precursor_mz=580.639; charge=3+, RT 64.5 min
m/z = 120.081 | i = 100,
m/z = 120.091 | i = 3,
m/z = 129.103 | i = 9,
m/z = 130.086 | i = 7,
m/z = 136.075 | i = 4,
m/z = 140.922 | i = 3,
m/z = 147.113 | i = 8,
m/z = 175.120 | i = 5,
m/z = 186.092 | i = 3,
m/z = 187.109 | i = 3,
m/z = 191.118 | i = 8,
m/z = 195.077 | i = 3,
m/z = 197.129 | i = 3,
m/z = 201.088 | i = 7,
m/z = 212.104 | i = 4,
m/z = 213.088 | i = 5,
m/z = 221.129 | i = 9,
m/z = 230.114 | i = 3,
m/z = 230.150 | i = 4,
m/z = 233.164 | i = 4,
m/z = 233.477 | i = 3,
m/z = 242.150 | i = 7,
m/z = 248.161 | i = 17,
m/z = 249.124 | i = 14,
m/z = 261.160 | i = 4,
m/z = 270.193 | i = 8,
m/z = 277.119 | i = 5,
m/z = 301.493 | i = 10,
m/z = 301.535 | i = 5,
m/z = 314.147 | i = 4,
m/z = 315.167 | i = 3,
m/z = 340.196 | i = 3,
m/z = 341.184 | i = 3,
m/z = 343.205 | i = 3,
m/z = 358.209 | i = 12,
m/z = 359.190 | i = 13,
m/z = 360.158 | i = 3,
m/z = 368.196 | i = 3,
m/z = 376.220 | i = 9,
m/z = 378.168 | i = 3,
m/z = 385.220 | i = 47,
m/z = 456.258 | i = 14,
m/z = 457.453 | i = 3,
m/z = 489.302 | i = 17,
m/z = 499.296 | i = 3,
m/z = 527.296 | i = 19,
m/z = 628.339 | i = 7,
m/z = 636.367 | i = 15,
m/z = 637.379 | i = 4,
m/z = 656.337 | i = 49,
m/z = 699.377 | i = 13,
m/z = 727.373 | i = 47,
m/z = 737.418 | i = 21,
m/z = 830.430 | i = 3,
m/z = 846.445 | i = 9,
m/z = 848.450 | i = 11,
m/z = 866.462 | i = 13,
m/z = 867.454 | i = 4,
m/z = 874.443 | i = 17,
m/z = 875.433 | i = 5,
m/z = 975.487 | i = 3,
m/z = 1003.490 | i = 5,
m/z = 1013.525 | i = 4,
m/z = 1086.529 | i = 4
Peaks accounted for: [(147.113, "y1"), (248.161, "y2"), (376.220, "y3"), (489.302, "y4"), (636.367, "y5"), (737.418, "y6"), (866.462, "y7"), (1013.525, "y8"), (270.193, "b2"), (385.220, "b3"), (456.258, "b4"), (527.296, "b5"), (656.337, "b6"), (727.373, "b7"), (874.443, "b8"), (1003.490, "b9"), (129.103, "y1-18"), (130.086, "y1-17"), (230.150, "y2-18"), (358.209, "y3-18"), (359.190, "y3-17"), (848.450, "y7-18"), (368.196, "b3-17"), (1086.529, "b10-18"), (499.296, "a5"), (628.339, "a6"), (699.377, "a7"), (846.445, "a8"), (975.487, "a9"), (201.088, "int AE"), (212.104, "int QT-18"), (221.129, "int TF-28"), (230.114, "int QT"), (233.164, "int FL-28"), (242.150, "int LQ"), (249.124, "int TF"), (261.160, "int FL"), (277.119, "int FE"), (360.158, "int FET-18"), (378.168, "int FET"), (120.081, "imm. F")]
Peptide: RLN[Deamidated]AAEAFETFLQTK
Probability: 99%
Mods: deamidation on N3 | Molecular formula: C78H122N20O25 | Calculated monoisotopic mass: 1738.8890 Da | Intensity explained: 86% | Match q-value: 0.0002 | Protein match: Multifunctional oxoglutarate decarboxylase/oxoglutarate dehydrogenase thiamine pyrophosphate-binding subunit/dihydrolipoyllysine-residue succinyltransferase subunit (OGH68_24680, A0ABY6IBF5) | Taxon: Streptomyces peucetius

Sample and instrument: The sample was sourced from Streptomyces peucetius subsp. caesius. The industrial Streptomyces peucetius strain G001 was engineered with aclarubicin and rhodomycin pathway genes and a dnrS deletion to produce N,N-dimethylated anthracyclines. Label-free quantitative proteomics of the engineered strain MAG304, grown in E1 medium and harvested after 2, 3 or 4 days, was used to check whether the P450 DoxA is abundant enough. Protease for the digest: trypsin. Instrument = Q Exactive HF; fragmentation = HCD.